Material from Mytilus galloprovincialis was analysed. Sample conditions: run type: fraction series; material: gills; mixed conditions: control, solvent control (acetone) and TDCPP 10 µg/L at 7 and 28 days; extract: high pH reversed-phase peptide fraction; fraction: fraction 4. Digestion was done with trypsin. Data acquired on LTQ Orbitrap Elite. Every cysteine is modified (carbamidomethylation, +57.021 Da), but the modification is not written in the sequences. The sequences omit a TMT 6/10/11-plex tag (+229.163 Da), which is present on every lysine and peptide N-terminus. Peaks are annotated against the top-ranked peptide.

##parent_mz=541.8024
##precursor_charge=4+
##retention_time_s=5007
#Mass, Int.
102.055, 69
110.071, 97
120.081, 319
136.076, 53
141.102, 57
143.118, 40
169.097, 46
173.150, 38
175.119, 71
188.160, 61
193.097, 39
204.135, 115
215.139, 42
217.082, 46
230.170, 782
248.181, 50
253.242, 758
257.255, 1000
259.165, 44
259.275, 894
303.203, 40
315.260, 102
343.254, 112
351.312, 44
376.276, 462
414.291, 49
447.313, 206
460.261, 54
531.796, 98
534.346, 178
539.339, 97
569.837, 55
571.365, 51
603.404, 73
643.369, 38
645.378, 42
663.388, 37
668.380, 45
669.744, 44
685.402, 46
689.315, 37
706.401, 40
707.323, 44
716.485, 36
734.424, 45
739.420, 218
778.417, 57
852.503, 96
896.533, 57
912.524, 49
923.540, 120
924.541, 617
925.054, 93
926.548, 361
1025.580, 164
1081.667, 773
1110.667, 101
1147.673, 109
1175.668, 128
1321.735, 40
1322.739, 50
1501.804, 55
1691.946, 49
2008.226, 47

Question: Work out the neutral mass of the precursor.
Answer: 2163.180 Da, which is the difference m/z − 1.00728 multiplied by 4.

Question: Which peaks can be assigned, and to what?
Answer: y1 = 376.276, y2 = 447.313, y3 = 534.346, y4 = 663.388, y5 = 778.417, b4 = 896.533, b5 = 1025.580, b6(2+) = 569.837, b7(2+) = 643.369, b9 = 1501.804, y3-NH3(2+) = 259.165, y4-H2O = 645.378, imm(E) = 102.055, imm(H) = 110.071, imm(F) = 120.081, tag ion = 230.170

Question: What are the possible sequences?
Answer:
1. HGKDELFTDESAK	99%